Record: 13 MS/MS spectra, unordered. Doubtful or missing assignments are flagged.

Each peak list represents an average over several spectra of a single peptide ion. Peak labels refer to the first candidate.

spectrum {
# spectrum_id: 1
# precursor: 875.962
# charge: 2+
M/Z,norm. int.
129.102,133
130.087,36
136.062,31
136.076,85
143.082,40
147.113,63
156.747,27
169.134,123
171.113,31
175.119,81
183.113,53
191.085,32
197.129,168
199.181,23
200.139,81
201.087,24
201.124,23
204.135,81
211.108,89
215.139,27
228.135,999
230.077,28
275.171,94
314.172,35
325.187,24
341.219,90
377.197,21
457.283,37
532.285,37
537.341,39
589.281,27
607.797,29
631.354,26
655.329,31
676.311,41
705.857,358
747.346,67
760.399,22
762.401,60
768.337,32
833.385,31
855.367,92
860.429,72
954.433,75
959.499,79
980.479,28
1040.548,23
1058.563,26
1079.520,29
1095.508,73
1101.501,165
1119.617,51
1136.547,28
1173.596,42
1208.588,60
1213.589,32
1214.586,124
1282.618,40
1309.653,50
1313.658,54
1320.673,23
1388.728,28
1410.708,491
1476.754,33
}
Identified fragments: {"b2": 228.135, "y14": 1410.708, "y14++": 705.857, "internal PV": 197.129, "y11": 1101.501, "y1-H2O": 129.102, "y12": 1214.586, "internal PV-CO": 169.134, "y3": 275.171, "y9": 855.367, "b3": 341.219, "b2-NH3": 211.108, "a2": 200.139, "y2": 204.135, "y10": 954.433, "y1": 147.113, "y15++": 762.401, "y13": 1313.658, "b5": 537.341, "internal PVIF": 457.283, "y1-NH3": 130.087, "b14": 1476.754, "y8": 768.337, "y12++": 607.797, "internal NIP": 325.187}
Best match: LNIPVIFVSGGPMEAGK with a sodium ion in place of a proton (+21.982 Da) (unlocalised) (secure)

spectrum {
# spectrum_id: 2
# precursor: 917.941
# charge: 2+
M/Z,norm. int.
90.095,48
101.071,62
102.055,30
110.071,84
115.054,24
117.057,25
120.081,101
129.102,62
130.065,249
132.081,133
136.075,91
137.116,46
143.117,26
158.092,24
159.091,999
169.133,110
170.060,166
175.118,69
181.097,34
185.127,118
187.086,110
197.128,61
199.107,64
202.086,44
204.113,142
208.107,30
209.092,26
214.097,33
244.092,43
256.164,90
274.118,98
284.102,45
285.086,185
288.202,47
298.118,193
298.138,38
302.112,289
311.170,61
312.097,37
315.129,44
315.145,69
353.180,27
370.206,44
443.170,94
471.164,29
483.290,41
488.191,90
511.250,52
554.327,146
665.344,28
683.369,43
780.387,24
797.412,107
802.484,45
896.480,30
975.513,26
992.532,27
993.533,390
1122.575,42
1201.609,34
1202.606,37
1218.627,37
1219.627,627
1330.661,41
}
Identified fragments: {"immonium W": 159.091, "y11": 1219.627, "y9": 993.533, "b2": 302.112, "y5": 554.327, "y1": 185.127, "internal PV-CO": 169.133, "y7": 797.412, "a2": 274.118, "b3": 488.191, "y2": 256.164, "internal WQ": 315.145, "immonium Q": 101.071, "internal PVN": 311.170, "internal PV": 197.128, "internal PVNEA": 511.250, "b2-H2O": 284.102, "internal NEA": 315.129, "y3": 370.206, "internal NE": 244.092, "y6": 683.369, "y10": 1122.575, "y12-NH3": 1330.661, "y4": 483.290, "y11-NH3": 1202.606, "y11-H2O": 1201.609, "y8": 896.480, "immonium E": 102.055, "y3-NH3": 353.180, "y9-H2O": 975.513, "y7-NH3": 780.387}
Best match: WDWQPEPVNEALNAR[+10.0083] (secure)

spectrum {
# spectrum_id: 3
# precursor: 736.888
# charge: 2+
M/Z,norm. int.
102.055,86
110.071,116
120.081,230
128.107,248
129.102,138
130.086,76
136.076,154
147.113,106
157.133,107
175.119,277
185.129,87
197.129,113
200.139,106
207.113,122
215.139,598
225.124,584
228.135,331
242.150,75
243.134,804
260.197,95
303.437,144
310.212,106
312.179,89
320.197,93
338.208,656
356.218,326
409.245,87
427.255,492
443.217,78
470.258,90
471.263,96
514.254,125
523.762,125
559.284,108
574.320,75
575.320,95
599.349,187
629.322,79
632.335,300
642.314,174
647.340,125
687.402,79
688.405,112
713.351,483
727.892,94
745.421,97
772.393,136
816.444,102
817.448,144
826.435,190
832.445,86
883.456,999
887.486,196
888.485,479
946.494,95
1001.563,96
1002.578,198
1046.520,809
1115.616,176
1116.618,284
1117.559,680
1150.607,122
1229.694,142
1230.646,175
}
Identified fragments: {"y8": 883.456, "y9": 1046.520, "b2": 243.134, "y10": 1117.559, "b3-H2O": 338.208, "a2": 215.139, "b2-H2O": 225.124, "b4": 427.255, "y6": 713.351, "b3": 356.218, "y1": 175.119, "a1": 128.107, "y7": 826.435, "y11": 1230.646, "y5": 642.314, "immonium Y": 136.076, "y9++": 523.762, "y4": 514.254, "b6": 647.340, "immonium H": 110.071, "y10++": 559.284, "internal IA-CO": 157.133, "y2": 312.179, "b4-H2O": 409.245, "internal IA": 185.129, "y3": 443.217, "internal GIA": 242.150}
Best match: [+42.0106]-LSIAYGIAQAMHR (secure)

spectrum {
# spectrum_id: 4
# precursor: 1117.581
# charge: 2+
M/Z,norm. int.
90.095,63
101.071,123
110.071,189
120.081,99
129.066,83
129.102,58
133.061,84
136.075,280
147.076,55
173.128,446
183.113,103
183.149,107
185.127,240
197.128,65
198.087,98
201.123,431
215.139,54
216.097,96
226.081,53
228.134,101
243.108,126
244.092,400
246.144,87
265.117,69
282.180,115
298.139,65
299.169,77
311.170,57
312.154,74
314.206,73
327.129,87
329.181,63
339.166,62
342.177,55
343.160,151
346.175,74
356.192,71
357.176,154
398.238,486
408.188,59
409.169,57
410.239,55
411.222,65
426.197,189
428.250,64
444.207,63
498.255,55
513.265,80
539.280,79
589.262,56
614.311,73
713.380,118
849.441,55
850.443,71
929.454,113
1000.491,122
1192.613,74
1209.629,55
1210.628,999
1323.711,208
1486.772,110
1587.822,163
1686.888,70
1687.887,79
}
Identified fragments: {"a2": 173.128, "b2": 201.123, "immonium Y": 136.075, "b2-H2O": 183.113, "b5-H2O": 539.280, "b3": 314.206, "b4-NH3": 411.222, "b4": 428.250, "b4-H2O": 410.239}
Best match: TVINQ[+0.9840]VTYLPIASEVTDVN[+0.9840]R (uncertain); TVINQVTYLPIASEVTDVN[+0.9840]R[+0.9840] (outside chance)
The peaks do not settle the modification site.

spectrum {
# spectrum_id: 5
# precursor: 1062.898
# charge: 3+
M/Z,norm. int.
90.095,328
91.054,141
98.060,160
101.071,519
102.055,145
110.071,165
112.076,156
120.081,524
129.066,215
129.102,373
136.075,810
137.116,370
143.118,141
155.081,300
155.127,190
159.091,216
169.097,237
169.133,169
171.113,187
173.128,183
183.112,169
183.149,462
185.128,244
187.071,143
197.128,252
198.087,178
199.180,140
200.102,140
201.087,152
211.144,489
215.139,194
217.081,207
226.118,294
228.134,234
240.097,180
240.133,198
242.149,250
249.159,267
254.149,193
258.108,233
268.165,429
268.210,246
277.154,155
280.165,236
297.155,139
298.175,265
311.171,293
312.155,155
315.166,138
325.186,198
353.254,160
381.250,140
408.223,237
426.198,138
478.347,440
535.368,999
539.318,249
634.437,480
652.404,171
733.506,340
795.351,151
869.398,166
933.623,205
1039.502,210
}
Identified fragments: {"immonium Y": 136.075, "immonium Q": 101.071, "a2": 249.159, "b2": 277.154, "b7": 795.351}
Best match: IYDTSSQPLSQILSQVQQ[+0.9840]DGASIVVGPLLK[+0.9840] (outside chance); IYDTSSQPLSQILSQVQ[+0.9840]QDGASIVVGPLLK[+0.9840] (outside chance); IYDTSSQPLSQILSQ[+0.9840]VQQDGASIVVGPLLK[+0.9840] (outside chance); IYDTSSQPLSQ[+0.9840]ILSQVQQDGASIVVGPLLK[+0.9840] (outside chance)
The peaks do not settle the modification site.

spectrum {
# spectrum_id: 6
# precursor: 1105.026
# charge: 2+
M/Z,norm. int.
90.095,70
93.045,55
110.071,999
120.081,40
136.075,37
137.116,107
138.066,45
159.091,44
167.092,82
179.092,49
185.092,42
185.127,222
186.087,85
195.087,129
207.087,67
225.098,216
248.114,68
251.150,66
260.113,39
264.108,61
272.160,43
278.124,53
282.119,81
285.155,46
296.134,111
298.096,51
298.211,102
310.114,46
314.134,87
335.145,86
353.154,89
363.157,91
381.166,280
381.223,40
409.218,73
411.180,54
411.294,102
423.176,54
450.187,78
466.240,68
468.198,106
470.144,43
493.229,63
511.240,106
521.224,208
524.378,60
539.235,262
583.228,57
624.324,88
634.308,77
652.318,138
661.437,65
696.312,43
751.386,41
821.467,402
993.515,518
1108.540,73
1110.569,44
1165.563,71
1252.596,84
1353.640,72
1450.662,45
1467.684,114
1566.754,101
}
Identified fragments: {"immonium H": 110.071, "b3": 381.166, "b5": 539.235, "b5-H2O": 521.224, "b6": 652.318, "internal HSA": 296.134, "b4": 468.198, "a5": 511.240, "b3-H2O": 363.157, "internal GHSA": 353.154, "a6": 624.324, "internal GHS": 282.119, "b4-H2O": 450.187, "b6-H2O": 634.308, "internal HSAI": 409.218, "internal GHS-H2O": 264.108, "internal C[+57.0215]HI": 411.180, "internal HSA-H2O": 278.124, "immonium W": 159.091, "internal GDC[+57.0215]H": 470.144, "y2-NH3": 272.160, "b7": 751.386}
Best match: WGHSAIVNTSGN[+0.9840]GDC[+57.0215]HIILR[+0.9840] (uncertain); WGHSAIVN[+0.9840]TSGN[+0.9840]GDC[+57.0215]HIILR (outside chance); WGHSAIVN[+0.9840]TSGNGDC[+57.0215]HIILR[+0.9840] (outside chance)
The peaks do not settle the modification site.

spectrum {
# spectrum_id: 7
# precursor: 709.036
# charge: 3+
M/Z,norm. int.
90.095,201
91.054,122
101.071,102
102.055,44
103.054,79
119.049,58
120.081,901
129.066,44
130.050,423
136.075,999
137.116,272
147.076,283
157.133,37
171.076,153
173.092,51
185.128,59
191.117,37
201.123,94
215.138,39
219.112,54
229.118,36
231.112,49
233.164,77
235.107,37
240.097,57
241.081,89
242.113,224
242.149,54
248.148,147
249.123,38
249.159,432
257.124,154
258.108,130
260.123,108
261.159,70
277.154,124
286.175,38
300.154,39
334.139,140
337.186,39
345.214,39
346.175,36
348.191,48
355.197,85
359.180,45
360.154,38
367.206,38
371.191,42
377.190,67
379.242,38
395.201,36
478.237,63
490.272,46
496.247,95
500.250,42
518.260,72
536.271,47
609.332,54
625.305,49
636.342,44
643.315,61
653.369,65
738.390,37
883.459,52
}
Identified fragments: {"immonium Y": 136.075, "immonium F": 120.081, "a2": 249.159, "y1-NH3": 130.050, "y1": 147.076, "internal STA-H2O": 242.113, "y2-H2O": 257.124, "internal FAD": 334.139, "y2-NH3": 258.108, "b2": 277.154, "internal STA": 260.123, "immonium Q": 101.071, "internal TEK[+8.0142]E": 496.247, "internal LS": 201.123, "internal LF-CO": 233.164, "b5-H2O": 518.260, "internal LF": 261.159, "internal EK[+8.0142]E-H2O": 377.190, "y5": 653.369, "internal AL": 185.128, "internal FA": 219.112, "internal LQ": 242.149, "y7": 883.459, "internal TA": 173.092, "internal FT-H2O": 231.112, "b5": 536.271, "y5-NH3": 636.342, "immonium E": 102.055, "y1-H2O": 129.066, "y3-NH3": 371.191, "internal ADL": 300.154, "internal FT": 249.123, "internal TAL": 286.175, "internal TEK[+8.0142]": 367.206, "internal K[+8.0142]EL": 379.242, "internal FA-CO": 191.117, "internal AL-CO": 157.133, "b3-H2O": 346.175, "internal EK[+8.0142]E": 395.201, "internal DL": 229.118}
Best match: YLSTALFADLFTEK[+8.0142]ELQQ (probable)

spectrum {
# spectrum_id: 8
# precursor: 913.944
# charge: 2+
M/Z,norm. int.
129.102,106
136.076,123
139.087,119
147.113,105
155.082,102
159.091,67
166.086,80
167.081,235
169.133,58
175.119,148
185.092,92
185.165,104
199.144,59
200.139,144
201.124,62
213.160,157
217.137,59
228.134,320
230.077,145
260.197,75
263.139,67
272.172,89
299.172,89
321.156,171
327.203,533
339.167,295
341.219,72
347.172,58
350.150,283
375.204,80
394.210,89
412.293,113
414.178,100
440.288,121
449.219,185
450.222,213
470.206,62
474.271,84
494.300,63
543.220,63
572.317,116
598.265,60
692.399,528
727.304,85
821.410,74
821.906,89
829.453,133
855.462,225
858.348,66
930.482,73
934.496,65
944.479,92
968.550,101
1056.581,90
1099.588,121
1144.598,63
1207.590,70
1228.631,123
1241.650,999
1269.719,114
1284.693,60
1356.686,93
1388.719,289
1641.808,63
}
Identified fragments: {"y6": 692.399, "y7": 855.462, "y10": 1228.631, "immonium Y": 136.076, "y9": 1099.588, "y1-H2O": 129.102, "y1": 147.113, "y8": 968.550, "y11": 1356.686, "y14++ isotope": 821.906, "y2": 260.197, "y14++": 821.410, "y4": 494.300, "y14": 1641.808}
Best match: [+71.0371]-GGPGMQEMLYPTSFLK (secure)

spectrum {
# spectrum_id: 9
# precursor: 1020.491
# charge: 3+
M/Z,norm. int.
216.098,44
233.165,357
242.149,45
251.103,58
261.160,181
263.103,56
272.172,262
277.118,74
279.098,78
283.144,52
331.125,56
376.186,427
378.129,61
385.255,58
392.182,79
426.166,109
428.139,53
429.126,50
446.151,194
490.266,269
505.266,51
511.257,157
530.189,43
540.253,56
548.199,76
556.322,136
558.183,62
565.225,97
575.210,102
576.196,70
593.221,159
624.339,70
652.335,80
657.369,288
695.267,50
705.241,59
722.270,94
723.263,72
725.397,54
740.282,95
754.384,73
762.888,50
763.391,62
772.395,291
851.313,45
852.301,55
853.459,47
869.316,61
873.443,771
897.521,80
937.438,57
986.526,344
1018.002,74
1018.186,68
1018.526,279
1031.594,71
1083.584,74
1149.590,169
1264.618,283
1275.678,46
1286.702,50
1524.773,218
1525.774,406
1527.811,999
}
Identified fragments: {"y8": 873.443, "internal LFD": 376.186, "y9": 986.526, "y7": 772.395, "y6": 657.369, "y11": 1264.618, "y2": 272.172, "y13": 1524.773, "y10": 1149.590, "y5": 556.322, "internal FDY": 426.166, "internal DYL": 392.182, "y7-H2O": 754.384, "y13++ isotope": 763.391, "y3": 385.255, "y13++": 762.888}
Best match: RHAQEEMTHMQRLFDYLTDTGNLPR (probable)

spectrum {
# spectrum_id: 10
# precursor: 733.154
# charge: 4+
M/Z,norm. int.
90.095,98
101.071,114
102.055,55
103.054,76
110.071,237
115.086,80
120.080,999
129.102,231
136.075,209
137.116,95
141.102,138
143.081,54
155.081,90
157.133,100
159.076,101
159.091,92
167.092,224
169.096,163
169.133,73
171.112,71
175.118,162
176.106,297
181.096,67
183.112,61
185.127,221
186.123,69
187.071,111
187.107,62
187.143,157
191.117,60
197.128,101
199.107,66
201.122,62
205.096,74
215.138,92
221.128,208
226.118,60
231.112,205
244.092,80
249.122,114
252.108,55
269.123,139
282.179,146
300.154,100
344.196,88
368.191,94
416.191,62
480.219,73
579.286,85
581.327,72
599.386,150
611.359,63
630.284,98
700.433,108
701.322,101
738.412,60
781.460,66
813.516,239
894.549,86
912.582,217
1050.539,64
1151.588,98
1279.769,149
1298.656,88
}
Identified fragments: {"immonium F": 120.080, "y7": 813.516, "immonium H": 110.071, "y8": 912.582, "immonium Y": 136.075, "y1": 175.118, "y5": 599.386, "y12": 1279.769, "internal PGN": 269.123, "y6": 700.433, "internal TPT": 300.154, "internal PGNV": 368.191}
Best match: [+58.0055]-FTIAASFGNVHGVYKPGNVVLTPTILR (uncertain)

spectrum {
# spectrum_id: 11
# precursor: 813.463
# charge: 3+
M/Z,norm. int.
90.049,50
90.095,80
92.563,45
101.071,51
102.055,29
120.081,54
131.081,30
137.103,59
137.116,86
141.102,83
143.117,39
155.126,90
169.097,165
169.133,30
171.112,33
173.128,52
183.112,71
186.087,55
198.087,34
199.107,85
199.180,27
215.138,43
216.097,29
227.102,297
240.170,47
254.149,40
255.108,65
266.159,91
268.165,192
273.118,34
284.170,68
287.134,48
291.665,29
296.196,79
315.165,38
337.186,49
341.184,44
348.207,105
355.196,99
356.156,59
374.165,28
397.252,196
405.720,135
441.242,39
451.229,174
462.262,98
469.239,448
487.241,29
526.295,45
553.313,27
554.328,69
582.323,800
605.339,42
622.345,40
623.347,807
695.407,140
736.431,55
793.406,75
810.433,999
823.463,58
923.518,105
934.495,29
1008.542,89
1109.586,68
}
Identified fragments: {"immonium Q": 101.071, "a2": 143.117, "b2": 171.112, "immonium E": 102.055}
Best match: A[+42.0470]GVSNLLDILSAVTGQSIPELEK[+42.0470] (uncertain); PGTGRLALGEQLYADKIINRPR (outside chance)
Another sequence also explains some of the peaks.

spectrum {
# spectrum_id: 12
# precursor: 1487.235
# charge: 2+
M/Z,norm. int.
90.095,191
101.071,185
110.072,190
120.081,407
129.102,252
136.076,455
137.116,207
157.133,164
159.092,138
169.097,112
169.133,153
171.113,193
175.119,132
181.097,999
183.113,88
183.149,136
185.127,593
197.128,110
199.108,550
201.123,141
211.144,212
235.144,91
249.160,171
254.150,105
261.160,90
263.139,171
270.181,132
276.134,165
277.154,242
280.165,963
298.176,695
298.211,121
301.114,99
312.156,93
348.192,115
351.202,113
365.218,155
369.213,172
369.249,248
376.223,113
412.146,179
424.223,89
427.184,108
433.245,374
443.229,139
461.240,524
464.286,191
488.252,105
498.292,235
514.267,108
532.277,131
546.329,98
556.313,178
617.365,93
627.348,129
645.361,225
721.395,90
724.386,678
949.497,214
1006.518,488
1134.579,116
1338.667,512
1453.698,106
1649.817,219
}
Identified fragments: {"b2": 185.127, "immonium Y": 136.076, "immonium F": 120.081, "b6": 645.361, "b5-H2O": 464.286, "immonium Q": 101.071, "a2": 157.133, "b4-H2O": 365.218, "y1": 175.119, "b6-H2O": 627.348, "a6": 617.365}
Best match: AIPTVYLFQN[+0.9840]GQPVDGFQ[+0.9840]GPQPEEAIR (outside chance); AIPTVYLFQ[+0.9840]N[+0.9840]GQPVDGFQGPQPEEAIR (outside chance); AIPTVYLFQN[+0.9840]GQ[+0.9840]PVDGFQGPQPEEAIR (outside chance); AIPTVYLFQN[+0.9840]GQPVDGFQGPQ[+0.9840]PEEAIR (outside chance)
The peaks do not settle the modification site.

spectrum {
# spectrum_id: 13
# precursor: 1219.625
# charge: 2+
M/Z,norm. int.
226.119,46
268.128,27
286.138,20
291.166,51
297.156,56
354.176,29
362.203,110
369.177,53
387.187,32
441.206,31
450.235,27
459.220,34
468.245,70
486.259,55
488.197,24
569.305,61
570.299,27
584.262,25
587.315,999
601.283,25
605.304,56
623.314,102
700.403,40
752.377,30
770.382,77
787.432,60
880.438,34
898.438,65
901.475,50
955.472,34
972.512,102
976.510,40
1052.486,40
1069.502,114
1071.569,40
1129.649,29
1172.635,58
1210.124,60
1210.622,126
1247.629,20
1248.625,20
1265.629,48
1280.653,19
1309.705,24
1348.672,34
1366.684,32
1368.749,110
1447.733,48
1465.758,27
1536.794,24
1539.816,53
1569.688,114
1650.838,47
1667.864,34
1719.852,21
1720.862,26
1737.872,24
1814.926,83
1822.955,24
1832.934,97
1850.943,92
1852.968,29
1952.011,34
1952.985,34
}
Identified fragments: {"y6": 587.315, "prec-H2O++": 1210.622, "y4": 362.203, "y14": 1368.749, "y10": 972.512, "y18": 1814.926, "y6-H2O": 569.305, "y8": 787.432, "y12": 1172.635, "internal PQA": 297.156, "y16": 1539.816, "y3": 291.166, "y9": 901.475, "y17-NH3": 1650.838, "internal PQ": 226.119, "y7": 700.403, "y11": 1071.569, "b9-H2O": 1052.486, "y19++": 976.510, "y17": 1667.864, "y10-NH3": 955.472, "y19 isotope": 1952.985, "y19": 1952.011, "internal PQAGS": 441.206, "internal PQAG": 354.176, "y15-NH3": 1465.758, "y6-NH3": 570.299, "b16-H2O": 1720.862, "b11-H2O": 1248.625}
Best match: [+71.0371]-SQTVHFQGNPVTVANSIPQAGSK (secure)

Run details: The origin of the sample is Escherichia coli. Acquired with HCD fragmentation.